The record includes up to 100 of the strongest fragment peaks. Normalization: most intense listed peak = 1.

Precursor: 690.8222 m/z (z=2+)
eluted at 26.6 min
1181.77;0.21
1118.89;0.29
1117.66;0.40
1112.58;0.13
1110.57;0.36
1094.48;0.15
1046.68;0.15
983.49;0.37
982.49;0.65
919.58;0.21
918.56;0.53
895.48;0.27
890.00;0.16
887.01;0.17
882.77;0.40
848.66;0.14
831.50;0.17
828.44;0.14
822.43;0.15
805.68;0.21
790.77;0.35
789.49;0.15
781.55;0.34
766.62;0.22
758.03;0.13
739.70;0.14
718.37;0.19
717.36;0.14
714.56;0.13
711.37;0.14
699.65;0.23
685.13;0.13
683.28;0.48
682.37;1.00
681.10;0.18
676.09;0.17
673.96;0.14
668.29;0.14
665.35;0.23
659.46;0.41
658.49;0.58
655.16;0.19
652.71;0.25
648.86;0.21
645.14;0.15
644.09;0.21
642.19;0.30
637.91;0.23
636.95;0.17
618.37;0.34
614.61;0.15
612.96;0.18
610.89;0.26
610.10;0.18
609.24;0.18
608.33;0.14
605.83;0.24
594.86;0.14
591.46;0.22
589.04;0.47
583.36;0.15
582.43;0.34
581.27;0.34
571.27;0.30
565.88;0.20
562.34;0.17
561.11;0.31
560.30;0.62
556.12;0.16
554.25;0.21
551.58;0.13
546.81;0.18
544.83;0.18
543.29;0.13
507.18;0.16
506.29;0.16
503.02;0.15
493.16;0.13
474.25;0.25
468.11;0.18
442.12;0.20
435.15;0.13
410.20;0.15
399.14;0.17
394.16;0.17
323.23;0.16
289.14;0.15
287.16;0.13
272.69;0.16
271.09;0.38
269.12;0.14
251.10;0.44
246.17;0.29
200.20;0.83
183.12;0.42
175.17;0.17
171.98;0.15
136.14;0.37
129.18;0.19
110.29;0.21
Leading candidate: AQAQSNVTQM[+15.9949]MR (prob. 75%); alternatively AQAQSNVTQMM[+15.9949]R (prob. 20%)
Same sequence; the site is what is uncertain.
Precursor neutral mass: 1379.630 Da
Explained peaks (best match):
* 175.17 = y1
* 581.27 = y4
* 781.55 = y6
* 895.48 = y7
* 982.49 = y8
* 1110.57 = y9
* 591.46 = y10^2
* 200.20 = b2
* 271.09 = b3
* 399.14 = b4
* 289.14 = y2-NH3
* 665.35 = y5-NH3
* 183.12 = b2-NH3
* 983.49 = y8+i

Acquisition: Protease: trypsin. The mass spectrometer used was Orbitrap Fusion, with HCD as the fragmentation method. Fragment m/z values are accurate only to about 0.5.